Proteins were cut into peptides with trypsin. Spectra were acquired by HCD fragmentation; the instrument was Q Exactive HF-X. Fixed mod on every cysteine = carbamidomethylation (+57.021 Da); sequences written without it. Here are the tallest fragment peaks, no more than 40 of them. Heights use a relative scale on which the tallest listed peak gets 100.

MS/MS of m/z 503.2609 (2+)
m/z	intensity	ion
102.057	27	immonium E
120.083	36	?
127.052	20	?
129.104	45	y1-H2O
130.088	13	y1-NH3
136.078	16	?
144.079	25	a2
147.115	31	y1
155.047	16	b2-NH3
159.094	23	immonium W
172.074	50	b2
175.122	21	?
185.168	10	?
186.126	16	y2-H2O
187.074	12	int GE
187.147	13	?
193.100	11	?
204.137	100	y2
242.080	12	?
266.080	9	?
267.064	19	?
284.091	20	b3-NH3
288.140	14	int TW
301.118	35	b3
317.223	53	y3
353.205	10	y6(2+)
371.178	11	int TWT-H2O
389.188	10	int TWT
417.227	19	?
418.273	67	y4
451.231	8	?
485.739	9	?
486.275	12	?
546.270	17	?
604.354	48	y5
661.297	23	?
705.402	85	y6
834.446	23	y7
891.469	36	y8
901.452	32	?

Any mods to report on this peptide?
Negative.

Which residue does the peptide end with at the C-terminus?
Lysine (K)

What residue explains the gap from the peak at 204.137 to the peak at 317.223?
Observed difference: 113.086. Matching residue: leucine or isoleucine (L/I). Residue mass: 113.084.

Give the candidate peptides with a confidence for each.
NGETWTIGK (near certain)

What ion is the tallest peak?
m/z 204.137 is identified as y2, representing the last 2 residues (GK), charge 1+.